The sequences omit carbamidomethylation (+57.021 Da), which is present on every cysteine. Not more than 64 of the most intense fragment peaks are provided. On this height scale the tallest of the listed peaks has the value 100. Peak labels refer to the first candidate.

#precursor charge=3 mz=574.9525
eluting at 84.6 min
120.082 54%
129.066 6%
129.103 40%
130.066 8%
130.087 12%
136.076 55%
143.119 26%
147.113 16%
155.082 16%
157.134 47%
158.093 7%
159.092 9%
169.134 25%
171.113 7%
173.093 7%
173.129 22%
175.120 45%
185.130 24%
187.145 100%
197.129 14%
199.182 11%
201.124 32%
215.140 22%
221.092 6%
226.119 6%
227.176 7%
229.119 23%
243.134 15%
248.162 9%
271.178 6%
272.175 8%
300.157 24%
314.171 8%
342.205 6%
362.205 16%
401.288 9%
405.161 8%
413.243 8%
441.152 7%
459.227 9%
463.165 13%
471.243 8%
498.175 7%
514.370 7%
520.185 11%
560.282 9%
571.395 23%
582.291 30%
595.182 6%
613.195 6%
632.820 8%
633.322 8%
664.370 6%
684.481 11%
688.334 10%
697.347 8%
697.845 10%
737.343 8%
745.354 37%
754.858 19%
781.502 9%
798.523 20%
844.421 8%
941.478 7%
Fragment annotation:
175.120,y1 +R
401.288,y3 +LL
514.370,y4 +L
571.395,y5 +G
684.481,y6 +L
798.523,y7 +N
632.820,y12²⁺
697.347,y13²⁺ +E
754.858,y14²⁺ +D
215.140,b2 +TL
158.093,y1-NH3
271.178,y2-NH3
781.502,y7-NH3
688.334,y13-H2O²⁺
197.129,b2-H2O
187.145,a2
633.322,y12²⁺ M+1
697.845,y13²⁺ M+1
Likeliest peptide: TLDEGQAGDNLGLLLR, carrying a calcium ion in place of two protons (+37.947 Da) at an undetermined site
Conf.: good
Runners-up: none found
Measured neutral mass: 1721.836 Da

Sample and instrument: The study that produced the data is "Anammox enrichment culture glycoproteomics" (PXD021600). The study covers Candidatus Kuenenia stuttgartensis and Candidatus Brocadia sapporoensis. The study characterises the surface-layer protein glycosylation of anammox bacteria, mainly Ca. Kuenenia stuttgartiensis, using a new untargeted glycoproteomics approach that bins glycan masses from high-resolution shotgun proteomics data. Enrichment culture biomass and a gel-isolated putative surface-layer protein of Ca. Brocadia sapporoensis were analysed. Digested with trypsin. Fragmentation: HCD; instrument: Q Exactive.